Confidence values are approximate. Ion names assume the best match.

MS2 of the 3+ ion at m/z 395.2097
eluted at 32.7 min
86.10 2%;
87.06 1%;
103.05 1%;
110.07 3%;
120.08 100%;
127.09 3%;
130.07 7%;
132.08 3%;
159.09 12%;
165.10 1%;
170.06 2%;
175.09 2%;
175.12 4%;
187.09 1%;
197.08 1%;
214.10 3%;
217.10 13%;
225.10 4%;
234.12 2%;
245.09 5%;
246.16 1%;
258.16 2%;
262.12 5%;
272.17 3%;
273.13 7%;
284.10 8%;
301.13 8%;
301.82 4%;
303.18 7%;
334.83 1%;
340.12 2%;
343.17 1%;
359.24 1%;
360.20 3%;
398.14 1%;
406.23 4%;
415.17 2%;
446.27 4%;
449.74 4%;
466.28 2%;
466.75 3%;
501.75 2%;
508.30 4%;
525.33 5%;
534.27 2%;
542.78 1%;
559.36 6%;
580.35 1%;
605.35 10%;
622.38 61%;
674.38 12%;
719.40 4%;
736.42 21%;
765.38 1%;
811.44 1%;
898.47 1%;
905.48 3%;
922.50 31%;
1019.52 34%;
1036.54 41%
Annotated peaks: 175.12 -> y1 +R, 272.17 -> y2 +P, 525.33 -> y4 +PR, 622.38 -> y5 +P, 736.42 -> y6 +N, 922.50 -> y7 +W, 1036.54 -> y8 +N, 262.12 -> b2 +FN, 508.30 -> y4-NH3, 605.35 -> y5-NH3, 303.18 -> y5-NH3++, 360.20 -> y6-NH3++, 905.48 -> y7-NH3, 1019.52 -> y8-NH3, 245.09 -> b2-NH3, 234.12 -> a2, 273.13 -> int. NW-CO, 301.13 -> int. NW, 415.17 -> int. NWN, 87.06 -> immonium N, 120.08 -> immonium F, 159.09 -> immonium W
Interpretation: FNWNPPRPR
Confidence in the match: near certain
Could also be: none found
Calculated mass: 1182.6047 Da | Precursor mass error: +2.2 ppm | Share of listed intensity explained: 76% | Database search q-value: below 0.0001 | Protein's organism: Sordaria macrospora | Neutral mass: 1182.607 Da | Stretches of unproven order: P6-R7

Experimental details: Sample: Sordaria macrospora. The sample: strain: R19027 (wild type); genotype: wild type; genome: PRJNA391581; material: mycelium; time: 7 days; medium: BMM liquid medium; method: trypsin digestion, pH 8. Protease used: trypsin.